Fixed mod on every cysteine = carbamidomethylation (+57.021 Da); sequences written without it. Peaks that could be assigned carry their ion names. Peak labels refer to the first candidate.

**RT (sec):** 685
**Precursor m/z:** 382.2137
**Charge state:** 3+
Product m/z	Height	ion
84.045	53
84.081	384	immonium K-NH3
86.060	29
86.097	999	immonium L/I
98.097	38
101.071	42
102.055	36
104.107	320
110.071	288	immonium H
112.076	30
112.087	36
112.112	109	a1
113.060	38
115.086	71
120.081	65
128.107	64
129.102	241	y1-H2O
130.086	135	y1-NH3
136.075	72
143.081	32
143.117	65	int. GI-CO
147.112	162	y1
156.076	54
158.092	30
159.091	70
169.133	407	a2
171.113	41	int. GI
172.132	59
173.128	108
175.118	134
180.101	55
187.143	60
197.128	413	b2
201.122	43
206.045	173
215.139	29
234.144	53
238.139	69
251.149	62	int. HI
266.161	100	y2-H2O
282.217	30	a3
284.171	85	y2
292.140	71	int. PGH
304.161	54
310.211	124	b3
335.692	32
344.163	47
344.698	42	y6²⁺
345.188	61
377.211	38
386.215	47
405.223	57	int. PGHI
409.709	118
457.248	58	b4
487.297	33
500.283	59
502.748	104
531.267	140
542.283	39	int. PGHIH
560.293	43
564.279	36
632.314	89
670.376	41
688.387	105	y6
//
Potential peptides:
1) (+26)-IGIM(ox)PGHIHK (very likely, 85%)
Mods: an acetaldehyde adduct on the N-terminus and oxidation on M4
Share of listed intensity explained: 59%
Bonds covered: 5 of 9
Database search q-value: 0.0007
Species: Mus musculus
Observed mass: 1143.619 Da

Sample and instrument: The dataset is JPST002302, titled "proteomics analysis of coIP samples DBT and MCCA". Source organism: Mus musculus. Sample conditions: treatment: anti-MCCA antibody pull-down. The protease here was trypsin. Spectra were recorded on Q Exactive using HCD fragmentation.